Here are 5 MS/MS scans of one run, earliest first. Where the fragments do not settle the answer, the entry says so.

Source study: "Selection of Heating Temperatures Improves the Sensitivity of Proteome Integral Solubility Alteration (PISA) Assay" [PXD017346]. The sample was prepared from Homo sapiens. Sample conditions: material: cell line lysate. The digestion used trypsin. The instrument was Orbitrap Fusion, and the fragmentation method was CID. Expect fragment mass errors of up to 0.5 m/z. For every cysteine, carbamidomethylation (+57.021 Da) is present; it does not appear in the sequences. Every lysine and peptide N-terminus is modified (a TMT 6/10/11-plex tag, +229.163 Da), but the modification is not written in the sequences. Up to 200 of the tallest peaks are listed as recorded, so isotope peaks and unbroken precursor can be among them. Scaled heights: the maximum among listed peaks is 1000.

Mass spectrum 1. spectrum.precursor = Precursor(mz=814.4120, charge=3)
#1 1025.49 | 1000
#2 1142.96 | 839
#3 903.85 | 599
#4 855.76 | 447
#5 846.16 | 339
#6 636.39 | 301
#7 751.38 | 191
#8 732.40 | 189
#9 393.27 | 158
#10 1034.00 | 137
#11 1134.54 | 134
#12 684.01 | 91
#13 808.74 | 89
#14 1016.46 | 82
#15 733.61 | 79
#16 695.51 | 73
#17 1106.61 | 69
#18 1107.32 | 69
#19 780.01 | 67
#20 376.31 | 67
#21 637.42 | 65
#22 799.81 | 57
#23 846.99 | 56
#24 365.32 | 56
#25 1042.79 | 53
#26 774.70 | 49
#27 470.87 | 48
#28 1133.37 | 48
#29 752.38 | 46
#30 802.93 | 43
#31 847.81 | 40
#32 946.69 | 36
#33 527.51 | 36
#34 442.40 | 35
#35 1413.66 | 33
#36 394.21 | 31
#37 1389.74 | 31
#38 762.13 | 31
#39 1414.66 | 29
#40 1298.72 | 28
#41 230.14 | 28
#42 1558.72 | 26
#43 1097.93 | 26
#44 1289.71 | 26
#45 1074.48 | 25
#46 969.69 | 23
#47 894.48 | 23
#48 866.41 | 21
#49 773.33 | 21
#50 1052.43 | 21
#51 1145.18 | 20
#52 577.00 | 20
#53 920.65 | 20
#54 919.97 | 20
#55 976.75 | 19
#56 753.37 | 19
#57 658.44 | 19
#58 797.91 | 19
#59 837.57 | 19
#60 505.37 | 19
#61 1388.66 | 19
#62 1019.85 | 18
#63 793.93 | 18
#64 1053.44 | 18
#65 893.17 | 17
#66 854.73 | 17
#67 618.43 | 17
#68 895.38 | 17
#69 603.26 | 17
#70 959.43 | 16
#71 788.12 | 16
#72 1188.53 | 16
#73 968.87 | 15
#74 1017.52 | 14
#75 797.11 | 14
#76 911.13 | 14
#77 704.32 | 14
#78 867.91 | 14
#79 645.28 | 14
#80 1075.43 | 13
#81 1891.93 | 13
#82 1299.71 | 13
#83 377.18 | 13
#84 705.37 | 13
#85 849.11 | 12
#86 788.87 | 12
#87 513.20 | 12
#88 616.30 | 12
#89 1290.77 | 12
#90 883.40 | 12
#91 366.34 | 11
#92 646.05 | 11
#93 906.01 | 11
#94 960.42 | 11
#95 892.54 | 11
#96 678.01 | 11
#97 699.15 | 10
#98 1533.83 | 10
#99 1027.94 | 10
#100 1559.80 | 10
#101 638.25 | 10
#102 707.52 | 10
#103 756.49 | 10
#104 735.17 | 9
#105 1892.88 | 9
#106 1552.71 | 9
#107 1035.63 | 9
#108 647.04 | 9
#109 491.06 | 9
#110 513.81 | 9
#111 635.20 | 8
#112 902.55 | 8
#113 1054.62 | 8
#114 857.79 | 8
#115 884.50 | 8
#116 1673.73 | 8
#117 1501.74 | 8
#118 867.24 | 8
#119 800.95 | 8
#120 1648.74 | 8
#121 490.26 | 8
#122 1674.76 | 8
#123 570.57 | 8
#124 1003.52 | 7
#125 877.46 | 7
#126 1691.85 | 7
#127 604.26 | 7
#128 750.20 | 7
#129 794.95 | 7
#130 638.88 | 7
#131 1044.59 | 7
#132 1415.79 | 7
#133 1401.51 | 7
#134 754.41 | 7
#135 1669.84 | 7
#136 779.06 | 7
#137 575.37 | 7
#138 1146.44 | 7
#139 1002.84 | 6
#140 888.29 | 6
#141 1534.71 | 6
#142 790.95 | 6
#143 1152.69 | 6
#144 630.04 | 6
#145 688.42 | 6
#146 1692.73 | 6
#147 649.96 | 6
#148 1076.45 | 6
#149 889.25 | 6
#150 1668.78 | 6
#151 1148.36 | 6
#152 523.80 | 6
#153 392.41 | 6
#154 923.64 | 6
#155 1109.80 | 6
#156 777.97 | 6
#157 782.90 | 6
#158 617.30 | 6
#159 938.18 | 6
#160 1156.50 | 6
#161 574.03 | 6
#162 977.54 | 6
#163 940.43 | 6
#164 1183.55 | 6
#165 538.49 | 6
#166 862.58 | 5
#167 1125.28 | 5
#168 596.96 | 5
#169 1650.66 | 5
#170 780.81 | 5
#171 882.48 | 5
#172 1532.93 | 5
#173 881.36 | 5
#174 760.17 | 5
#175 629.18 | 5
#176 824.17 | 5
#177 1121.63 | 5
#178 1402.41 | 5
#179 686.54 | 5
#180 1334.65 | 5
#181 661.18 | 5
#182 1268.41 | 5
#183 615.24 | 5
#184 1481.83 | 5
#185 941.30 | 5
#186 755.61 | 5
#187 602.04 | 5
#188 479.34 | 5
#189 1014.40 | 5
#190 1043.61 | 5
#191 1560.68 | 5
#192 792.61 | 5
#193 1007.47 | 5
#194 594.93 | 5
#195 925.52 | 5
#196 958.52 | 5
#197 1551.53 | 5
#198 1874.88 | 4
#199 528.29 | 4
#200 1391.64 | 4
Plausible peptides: no confident match

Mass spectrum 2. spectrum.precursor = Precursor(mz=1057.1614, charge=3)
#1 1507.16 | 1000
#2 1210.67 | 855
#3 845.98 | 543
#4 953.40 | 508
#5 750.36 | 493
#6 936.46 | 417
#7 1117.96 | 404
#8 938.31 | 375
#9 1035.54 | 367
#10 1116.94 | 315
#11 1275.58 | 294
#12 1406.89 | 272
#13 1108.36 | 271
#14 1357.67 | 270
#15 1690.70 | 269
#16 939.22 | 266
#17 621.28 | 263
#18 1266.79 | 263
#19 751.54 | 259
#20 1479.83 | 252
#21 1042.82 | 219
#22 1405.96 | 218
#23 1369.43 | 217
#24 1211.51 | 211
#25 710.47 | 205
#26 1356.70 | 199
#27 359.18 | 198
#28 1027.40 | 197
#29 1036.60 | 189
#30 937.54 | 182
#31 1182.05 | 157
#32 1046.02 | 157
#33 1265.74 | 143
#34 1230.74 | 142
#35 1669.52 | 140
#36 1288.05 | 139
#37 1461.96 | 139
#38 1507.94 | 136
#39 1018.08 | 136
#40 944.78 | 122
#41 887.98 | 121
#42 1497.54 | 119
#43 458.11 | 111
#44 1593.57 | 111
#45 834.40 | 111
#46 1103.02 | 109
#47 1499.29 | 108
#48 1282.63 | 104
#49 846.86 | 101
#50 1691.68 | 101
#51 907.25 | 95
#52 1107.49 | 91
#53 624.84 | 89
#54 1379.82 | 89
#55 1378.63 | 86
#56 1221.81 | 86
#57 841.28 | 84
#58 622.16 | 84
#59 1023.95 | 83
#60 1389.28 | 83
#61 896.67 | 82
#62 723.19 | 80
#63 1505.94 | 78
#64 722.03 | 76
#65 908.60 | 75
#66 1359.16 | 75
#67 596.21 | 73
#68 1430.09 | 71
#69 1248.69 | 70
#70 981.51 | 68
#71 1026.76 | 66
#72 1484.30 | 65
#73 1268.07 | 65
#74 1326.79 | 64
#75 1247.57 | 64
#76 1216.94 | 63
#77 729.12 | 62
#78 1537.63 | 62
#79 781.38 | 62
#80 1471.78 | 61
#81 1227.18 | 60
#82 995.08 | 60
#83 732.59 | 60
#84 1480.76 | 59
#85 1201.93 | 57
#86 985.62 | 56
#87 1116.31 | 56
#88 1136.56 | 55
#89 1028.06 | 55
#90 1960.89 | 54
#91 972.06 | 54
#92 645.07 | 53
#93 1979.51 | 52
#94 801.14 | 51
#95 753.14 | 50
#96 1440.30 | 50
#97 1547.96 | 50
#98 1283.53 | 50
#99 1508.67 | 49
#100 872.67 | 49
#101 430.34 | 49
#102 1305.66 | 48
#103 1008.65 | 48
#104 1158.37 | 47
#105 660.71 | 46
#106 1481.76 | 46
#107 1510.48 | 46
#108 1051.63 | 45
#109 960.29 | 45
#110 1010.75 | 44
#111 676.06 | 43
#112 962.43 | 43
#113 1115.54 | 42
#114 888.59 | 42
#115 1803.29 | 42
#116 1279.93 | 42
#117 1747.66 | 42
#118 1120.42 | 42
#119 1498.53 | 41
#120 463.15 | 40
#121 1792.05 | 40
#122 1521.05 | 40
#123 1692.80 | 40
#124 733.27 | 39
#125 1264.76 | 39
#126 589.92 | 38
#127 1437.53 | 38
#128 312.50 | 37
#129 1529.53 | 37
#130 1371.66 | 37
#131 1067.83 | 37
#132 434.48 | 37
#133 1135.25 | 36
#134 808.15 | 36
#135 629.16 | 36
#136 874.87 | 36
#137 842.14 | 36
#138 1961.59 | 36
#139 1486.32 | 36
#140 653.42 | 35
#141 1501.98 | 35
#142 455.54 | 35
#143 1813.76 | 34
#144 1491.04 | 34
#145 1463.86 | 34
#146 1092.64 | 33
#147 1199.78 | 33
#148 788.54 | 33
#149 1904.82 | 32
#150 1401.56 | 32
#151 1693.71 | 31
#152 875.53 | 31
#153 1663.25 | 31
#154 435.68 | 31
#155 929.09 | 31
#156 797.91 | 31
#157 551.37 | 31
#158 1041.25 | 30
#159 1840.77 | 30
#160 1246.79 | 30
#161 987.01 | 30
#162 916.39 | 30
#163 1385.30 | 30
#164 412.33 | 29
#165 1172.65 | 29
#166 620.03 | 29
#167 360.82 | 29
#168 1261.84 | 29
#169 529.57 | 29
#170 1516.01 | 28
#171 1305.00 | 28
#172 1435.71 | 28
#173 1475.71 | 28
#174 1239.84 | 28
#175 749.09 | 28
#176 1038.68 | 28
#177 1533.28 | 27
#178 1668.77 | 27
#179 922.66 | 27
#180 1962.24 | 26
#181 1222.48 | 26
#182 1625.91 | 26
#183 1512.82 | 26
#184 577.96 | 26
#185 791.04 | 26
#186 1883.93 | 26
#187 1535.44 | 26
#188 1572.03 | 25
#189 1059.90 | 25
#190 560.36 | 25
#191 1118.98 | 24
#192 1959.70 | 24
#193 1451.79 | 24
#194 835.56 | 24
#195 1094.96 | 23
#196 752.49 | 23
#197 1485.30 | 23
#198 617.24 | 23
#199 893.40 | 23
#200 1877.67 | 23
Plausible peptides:
- EVYEGEVTELTPCETENPMGGYGK, carrying a sodium ion in place of a proton (+21.982 Da) at an undetermined site	0.90
Organism: Homo sapiens
Fragment ions:
359.18	b1
621.28	b3
622.16	b3 isotope
653.42	y4
710.47	y5
750.36	b4
751.54	b4 isotope
845.98	y13++
896.67	y14++
936.46	b6
937.54	b6 isotope
938.31	y7
939.22	y7 isotope
953.40	y15++
1035.54	b7
1036.60	b7 isotope
1107.49	b17-H2O++
1116.94	b17++
1117.96	y18++
1136.56	b8
1182.05	y19++
1210.67	y20++
1221.81	b19-H2O++
1230.74	b19++
1247.57	b9-H2O
1282.63	y10
1283.53	y10 isotope
1288.05	b21++
1356.70	y22++
1369.43	b22++
1378.63	b10
1379.82	b10 isotope
1405.96	y23++
1479.83	b11
1480.76	b11 isotope
1593.57	y12
1690.70	y13
1691.68	y13 isotope
1904.82	y15

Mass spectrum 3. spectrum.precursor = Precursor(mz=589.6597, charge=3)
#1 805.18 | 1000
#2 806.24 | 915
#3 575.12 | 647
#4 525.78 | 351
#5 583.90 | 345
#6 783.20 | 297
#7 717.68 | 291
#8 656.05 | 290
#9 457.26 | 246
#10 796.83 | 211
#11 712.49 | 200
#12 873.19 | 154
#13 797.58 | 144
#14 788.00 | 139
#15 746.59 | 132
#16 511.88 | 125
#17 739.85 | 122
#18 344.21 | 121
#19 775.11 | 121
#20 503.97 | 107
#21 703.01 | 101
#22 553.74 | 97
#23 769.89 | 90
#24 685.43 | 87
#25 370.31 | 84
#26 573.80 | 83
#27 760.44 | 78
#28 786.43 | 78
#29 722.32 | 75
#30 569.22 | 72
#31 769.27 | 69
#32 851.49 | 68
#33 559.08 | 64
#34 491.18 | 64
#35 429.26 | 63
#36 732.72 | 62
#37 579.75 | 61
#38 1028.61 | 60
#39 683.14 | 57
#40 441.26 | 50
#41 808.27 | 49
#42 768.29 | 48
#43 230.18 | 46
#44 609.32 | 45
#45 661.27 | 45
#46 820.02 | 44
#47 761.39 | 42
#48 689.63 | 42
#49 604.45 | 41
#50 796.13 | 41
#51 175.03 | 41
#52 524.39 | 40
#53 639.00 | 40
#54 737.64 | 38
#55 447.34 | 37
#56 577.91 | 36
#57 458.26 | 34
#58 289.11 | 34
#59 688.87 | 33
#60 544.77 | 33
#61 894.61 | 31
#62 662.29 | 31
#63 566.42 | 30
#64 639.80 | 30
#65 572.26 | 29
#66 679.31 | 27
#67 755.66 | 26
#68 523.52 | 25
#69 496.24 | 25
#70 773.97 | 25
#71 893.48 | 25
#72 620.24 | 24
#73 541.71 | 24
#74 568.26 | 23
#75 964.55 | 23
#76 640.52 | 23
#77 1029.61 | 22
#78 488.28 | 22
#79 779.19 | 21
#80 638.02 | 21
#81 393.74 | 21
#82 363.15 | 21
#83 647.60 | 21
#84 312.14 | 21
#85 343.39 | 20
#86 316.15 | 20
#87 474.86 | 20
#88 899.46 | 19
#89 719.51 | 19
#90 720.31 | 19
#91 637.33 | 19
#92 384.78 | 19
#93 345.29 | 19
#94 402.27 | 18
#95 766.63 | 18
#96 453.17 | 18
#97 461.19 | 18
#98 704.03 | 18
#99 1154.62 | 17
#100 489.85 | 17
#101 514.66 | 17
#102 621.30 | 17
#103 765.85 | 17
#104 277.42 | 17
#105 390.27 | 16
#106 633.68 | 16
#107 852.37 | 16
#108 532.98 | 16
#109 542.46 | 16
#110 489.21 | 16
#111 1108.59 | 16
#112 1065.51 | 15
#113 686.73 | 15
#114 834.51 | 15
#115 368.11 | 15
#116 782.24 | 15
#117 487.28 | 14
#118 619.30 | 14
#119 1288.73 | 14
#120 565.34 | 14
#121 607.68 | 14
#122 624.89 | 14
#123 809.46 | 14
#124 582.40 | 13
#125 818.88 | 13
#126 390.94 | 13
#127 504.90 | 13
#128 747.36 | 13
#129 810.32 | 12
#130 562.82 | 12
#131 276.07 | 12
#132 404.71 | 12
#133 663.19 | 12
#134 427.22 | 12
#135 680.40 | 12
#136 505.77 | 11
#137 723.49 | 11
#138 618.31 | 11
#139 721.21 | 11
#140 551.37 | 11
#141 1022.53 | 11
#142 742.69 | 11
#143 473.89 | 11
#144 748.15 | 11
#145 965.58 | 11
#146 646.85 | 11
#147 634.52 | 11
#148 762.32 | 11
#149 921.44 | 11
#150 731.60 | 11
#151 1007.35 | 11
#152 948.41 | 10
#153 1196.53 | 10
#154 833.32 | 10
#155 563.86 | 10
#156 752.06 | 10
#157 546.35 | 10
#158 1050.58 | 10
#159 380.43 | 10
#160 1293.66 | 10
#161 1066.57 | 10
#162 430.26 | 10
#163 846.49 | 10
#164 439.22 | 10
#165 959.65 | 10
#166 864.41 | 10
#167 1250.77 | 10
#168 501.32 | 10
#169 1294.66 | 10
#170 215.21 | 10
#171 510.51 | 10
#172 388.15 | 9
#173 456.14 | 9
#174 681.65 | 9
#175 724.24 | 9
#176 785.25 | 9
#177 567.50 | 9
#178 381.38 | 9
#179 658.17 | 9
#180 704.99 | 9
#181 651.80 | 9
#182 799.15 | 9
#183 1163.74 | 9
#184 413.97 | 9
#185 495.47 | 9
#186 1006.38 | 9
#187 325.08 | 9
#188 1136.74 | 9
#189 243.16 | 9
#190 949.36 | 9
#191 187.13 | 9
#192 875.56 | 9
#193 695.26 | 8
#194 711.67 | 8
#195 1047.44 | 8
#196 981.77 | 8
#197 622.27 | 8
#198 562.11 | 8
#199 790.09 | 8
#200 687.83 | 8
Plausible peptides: unassigned

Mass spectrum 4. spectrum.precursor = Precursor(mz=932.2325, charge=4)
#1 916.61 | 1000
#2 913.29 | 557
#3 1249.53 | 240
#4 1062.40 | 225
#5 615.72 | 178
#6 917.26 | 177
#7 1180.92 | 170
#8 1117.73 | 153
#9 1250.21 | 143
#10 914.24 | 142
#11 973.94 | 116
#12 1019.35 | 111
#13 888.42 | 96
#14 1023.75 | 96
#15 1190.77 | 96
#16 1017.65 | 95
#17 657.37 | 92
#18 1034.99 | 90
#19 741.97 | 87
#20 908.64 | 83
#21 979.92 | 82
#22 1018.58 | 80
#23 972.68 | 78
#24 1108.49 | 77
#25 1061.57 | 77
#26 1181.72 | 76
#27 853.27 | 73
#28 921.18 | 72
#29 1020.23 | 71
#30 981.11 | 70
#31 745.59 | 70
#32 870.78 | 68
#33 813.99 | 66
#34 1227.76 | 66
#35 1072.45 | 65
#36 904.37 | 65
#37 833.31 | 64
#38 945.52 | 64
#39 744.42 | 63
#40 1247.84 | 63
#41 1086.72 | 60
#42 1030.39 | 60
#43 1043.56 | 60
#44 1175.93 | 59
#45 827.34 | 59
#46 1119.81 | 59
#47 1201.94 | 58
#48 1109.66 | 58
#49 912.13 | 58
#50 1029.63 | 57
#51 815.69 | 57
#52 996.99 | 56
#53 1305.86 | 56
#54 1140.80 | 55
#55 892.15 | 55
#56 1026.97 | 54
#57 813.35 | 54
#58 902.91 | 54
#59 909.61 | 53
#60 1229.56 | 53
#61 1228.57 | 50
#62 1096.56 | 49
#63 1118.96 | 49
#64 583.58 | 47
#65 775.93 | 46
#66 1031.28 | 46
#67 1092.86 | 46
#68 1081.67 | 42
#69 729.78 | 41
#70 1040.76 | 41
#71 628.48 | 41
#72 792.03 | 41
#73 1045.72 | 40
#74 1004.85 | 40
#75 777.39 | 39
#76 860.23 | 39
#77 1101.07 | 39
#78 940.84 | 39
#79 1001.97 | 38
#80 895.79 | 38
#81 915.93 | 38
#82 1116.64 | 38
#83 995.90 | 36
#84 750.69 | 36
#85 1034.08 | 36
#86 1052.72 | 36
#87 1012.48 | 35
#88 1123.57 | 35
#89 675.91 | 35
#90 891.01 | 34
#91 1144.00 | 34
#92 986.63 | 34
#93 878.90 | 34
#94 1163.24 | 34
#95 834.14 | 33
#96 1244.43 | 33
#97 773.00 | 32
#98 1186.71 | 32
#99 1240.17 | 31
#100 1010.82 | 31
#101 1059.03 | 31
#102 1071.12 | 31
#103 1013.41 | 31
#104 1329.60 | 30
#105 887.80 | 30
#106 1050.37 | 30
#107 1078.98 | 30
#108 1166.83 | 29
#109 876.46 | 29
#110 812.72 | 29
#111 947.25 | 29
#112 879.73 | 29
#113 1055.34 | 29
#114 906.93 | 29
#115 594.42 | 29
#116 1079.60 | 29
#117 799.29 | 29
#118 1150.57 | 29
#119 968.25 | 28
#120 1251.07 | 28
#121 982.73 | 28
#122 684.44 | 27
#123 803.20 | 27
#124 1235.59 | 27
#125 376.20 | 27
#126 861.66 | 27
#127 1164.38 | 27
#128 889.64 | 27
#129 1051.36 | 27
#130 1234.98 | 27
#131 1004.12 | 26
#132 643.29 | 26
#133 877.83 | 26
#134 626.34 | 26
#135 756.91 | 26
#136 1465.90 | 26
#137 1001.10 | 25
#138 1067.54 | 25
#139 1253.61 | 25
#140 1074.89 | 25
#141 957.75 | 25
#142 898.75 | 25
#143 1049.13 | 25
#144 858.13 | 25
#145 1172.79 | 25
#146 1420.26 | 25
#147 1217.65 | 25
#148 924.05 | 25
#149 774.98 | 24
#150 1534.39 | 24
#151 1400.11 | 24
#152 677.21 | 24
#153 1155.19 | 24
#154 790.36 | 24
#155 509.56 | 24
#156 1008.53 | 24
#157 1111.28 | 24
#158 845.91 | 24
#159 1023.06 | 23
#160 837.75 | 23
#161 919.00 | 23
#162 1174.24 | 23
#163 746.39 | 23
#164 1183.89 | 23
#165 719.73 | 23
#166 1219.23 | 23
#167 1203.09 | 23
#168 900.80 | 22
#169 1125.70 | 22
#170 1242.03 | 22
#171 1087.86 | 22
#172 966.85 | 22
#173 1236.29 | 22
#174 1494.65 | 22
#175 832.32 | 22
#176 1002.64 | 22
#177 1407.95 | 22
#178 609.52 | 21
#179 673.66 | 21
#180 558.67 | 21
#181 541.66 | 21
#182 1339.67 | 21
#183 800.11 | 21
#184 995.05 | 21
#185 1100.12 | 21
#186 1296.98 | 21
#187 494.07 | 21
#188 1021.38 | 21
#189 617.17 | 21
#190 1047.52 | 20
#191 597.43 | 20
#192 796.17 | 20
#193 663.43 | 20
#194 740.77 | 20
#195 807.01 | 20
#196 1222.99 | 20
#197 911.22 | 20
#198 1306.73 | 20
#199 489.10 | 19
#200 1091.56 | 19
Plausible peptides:
- LVGEFLEVTCINPTFICDHPQIM(ox)SPLAK with a sodium ion in place of a proton (+21.982 Da) (unlocalised)	0.35
Fragment ions:
376.20	y1
615.72	y9++
657.37	y4
744.42	y5
888.42	b6
1017.65	b7
1116.64	b8
1180.92	b18++
1217.65	b9
1249.53	b19++

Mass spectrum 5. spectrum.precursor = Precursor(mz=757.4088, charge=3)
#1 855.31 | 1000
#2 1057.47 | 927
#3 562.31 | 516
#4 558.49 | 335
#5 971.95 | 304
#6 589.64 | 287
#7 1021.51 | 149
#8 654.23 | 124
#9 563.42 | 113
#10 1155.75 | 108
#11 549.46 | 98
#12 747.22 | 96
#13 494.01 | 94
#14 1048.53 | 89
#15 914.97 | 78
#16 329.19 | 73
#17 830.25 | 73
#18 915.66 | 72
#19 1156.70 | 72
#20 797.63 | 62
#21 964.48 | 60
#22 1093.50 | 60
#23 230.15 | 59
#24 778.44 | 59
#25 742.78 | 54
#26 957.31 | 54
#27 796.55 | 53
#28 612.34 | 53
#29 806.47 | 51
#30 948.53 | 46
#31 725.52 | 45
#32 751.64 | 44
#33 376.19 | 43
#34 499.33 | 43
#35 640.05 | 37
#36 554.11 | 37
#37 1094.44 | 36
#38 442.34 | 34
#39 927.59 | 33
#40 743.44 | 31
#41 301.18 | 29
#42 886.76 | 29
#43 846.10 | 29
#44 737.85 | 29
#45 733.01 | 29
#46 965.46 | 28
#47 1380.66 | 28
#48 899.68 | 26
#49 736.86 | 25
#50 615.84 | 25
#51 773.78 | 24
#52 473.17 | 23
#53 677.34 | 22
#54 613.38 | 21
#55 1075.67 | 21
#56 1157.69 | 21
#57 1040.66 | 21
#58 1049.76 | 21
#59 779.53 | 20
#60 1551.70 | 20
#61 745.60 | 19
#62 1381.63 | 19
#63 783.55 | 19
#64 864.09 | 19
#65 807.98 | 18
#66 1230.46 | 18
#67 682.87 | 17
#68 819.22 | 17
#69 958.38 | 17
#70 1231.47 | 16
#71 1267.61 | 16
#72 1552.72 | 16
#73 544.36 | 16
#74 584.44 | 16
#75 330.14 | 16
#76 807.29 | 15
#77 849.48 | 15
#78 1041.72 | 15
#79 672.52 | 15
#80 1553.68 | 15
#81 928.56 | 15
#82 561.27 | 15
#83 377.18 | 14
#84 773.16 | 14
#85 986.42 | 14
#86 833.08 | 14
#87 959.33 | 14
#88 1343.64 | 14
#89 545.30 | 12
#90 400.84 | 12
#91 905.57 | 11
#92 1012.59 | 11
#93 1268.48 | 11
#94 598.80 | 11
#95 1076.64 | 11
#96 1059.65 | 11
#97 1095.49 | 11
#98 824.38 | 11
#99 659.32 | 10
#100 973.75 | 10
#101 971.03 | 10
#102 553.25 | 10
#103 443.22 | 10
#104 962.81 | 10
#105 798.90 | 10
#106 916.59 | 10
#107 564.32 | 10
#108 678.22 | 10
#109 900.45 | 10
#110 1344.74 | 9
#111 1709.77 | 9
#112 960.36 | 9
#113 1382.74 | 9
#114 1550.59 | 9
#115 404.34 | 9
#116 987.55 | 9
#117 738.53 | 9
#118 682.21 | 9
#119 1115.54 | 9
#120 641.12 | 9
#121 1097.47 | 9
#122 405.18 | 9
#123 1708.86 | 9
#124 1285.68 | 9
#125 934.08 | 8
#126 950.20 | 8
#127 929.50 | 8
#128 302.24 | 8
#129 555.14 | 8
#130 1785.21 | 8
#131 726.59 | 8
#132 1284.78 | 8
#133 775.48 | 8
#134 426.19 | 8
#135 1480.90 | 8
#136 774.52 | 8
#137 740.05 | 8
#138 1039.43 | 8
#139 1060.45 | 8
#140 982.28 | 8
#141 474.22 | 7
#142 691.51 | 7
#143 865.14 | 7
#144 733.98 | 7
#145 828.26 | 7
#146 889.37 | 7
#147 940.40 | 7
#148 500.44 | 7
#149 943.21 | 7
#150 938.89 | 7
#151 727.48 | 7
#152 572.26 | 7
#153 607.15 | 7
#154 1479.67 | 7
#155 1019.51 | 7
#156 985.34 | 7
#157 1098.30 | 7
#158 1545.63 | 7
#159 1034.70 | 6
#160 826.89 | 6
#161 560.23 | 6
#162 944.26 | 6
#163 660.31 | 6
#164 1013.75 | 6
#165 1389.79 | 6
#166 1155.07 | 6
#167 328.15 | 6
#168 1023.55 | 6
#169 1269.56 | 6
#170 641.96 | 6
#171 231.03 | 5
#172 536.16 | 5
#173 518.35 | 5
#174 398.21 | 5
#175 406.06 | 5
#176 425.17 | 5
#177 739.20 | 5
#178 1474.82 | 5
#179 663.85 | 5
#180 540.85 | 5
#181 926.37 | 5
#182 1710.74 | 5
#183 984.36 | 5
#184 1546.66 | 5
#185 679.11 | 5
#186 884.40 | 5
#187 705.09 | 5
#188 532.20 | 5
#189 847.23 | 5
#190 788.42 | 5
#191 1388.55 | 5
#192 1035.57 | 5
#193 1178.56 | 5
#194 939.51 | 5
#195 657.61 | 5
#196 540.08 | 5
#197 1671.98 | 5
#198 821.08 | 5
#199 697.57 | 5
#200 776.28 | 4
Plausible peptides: unassigned